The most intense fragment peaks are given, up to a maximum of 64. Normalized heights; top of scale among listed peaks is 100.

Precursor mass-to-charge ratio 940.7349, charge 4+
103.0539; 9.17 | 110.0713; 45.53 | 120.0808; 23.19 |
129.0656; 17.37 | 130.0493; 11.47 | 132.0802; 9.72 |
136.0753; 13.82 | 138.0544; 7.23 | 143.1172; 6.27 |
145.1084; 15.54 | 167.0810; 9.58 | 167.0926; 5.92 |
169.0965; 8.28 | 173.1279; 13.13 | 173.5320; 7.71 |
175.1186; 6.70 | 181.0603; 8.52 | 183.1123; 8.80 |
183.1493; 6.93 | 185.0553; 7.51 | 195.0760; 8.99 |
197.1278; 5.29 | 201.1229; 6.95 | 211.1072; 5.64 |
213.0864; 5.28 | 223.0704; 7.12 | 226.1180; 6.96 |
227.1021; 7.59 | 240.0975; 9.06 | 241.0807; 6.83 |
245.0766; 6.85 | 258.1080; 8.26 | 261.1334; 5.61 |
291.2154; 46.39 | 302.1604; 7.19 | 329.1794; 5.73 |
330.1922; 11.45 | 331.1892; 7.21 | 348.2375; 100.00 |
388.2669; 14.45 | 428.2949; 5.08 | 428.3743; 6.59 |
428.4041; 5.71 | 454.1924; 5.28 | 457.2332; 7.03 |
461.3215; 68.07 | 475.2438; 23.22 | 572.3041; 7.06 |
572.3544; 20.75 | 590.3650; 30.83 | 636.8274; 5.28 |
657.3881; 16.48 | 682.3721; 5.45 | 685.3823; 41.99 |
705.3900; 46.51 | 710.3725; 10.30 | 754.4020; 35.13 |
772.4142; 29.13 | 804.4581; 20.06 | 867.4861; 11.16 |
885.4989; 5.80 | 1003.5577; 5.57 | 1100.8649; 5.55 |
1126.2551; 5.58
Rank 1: (itraq4)-WSGPLSLQEVDEQPQHPLHVTYAGAAVDELGK(itraq4)
Match confidence: 0.90
Could also be: nothing close
Elemental formula: C163[13C]6H259N43[15N]2O52 | Bonds covered: 12 of 31 | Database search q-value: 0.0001 | Protein's organism: Homo sapiens | Order not fixed by the main ion series: S2-G3, P4-L5, Q8-A23, G24-A26
What each peak is: 291.2154 (y1), 348.2375 (y2), 461.3215 (y3), 590.3650 (y4), 705.3900 (y5), 804.4581 (y6), 1003.5577 (y9), 331.1892 (b1), 475.2438 (b3), 685.3823 (b5), 772.4142 (b6), 885.4989 (b7), 572.3544 (y4-H2O), 457.2332 (b3-H2O), 754.4020 (b6-H2O), 867.4861 (b7-H2O), 657.3881 (a5), 129.0656 (int(AG)), 173.1279 (int(LS-CO)), 183.1123 (int(LS-H2O)), 201.1229 (int(LS)), 226.1180 (int(QP)), 240.0975 (int(QE-H2O)), 245.0766 (int(DE)), 258.1080 (int(QE)), 710.3725 (int(PQHPLH)), 110.0713 (imm(H)), 136.0753 (imm(Y)), 145.1084 (tag ion)

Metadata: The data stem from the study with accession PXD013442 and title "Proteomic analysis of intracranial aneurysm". In terms of species, the sample is from Homo sapiens. The sample: material: brain vessel tissue; groups in itraq mix: control and three intracranial aneurysm subgroups (pooled). The protein sample was treated with trypsin for digestion. Peptides were fragmented with HCD and the spectra were recorded on LTQ Orbitrap.